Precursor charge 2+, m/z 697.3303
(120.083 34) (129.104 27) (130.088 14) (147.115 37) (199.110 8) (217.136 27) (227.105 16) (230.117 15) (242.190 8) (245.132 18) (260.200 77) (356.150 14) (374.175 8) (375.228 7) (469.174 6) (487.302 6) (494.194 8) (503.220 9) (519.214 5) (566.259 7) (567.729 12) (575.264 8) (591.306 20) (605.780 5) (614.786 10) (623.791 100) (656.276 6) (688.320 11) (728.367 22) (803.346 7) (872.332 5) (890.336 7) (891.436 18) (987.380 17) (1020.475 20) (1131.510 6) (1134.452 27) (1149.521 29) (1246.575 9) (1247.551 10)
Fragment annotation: {"immonium F": 120.083, "y1-H2O": 129.104, "y1-NH3": 130.088, "y1": 147.115, "int PE-CO": 199.110, "a2": 217.136, "int PE": 227.105, "y2-H2O": 242.190, "b2": 245.132, "y2": 260.200, "int PEE": 356.150, "b3": 374.175, "y3": 375.228, "int HSED": 469.174, "b4": 503.220, "int PEEY": 519.214, "y9-H2O++": 566.259, "b9++": 567.729, "y9++": 575.264, "y5": 591.306, "y10-H2O++": 614.786, "y10++": 623.791, "int PEEYH": 656.276, "prec-H2O++": 688.320, "y6": 728.367, "b6": 803.346, "y7": 891.436, "y8": 1020.475, "y9-H2O": 1131.510, "b9": 1134.452, "y9": 1149.521, "y10": 1246.575}
Proposed peptides: {"FPEEYHSEDLK": "99%"}
Precursor mass error: +18.8 ppm
Backbone bonds with an ion: 9 of 10
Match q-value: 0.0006
Precursor neutral mass: 1392.646 Da
Termini: one end was not made by the enzyme
Order taken from the database: S7-E8

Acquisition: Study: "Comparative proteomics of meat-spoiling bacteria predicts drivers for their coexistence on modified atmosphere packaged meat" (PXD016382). enzyme=trypsin. The instrument was Q Exactive HF-X, and the fragmentation method was HCD.